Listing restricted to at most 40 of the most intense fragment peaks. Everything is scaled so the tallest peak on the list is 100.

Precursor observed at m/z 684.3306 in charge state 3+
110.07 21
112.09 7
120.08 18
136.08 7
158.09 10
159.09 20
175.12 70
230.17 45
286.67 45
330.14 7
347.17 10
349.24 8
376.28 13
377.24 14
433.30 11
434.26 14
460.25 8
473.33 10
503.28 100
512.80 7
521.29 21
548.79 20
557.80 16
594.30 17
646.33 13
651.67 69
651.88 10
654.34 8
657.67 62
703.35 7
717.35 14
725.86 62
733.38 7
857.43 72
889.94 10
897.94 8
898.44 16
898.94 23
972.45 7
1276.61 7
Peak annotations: R-NH3 immonium (112.09), F immonium (120.08), y1-NH3 (158.09), W immonium (159.09), y1 (175.12), tag ion (230.17), y3-NH3 (330.14), y3 (347.17), a1 (349.24), b1 (377.24), b2 (434.26), y4 (460.25), b3-H3PO4 (503.28), b8-H3PO4^2 (548.79), internal PPQRD (594.30), y5 (646.33), p-H3PO4^3 (651.67), b10-H3PO4^2 (654.34), y12-NH3^2 (717.35), y12^2 (725.86), y7 (857.43), b14-H3PO4^2 (889.94), y8 (972.45)
Top candidate: [+229.1629]-FGS[+79.9663]PPQRDPNWIGDR (0.99)
Mods: a TMT 6/10/11-plex tag on the N-terminus and phosphorylation on S3
Formula: C85[13C]4H133N25[15N]O28P
Theoretical neutral mass: 2049.9625 Da
Precursor error: +3.6 ppm
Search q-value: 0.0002
Precursor neutral mass: 2049.970 Da
Order taken from the database: P4-R7, P9-N10, G13-D14

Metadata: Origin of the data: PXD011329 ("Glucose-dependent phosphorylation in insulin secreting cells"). This sample is of Rattus norvegicus origin. Sample conditions: strain: INS-1E; material: cell lysate; medium: Krebs-Ringer bicarbonate HEPES buffer; extract: TiO2 phosphopeptide-enriched; multiplexed conditions: high glucose 16.7 mM and low glucose 2.5 mM at 5, 30 and 60 min. Proteins were cut into peptides with trypsin. The mass spectrometer used for acquisition was LTQ Orbitrap Elite.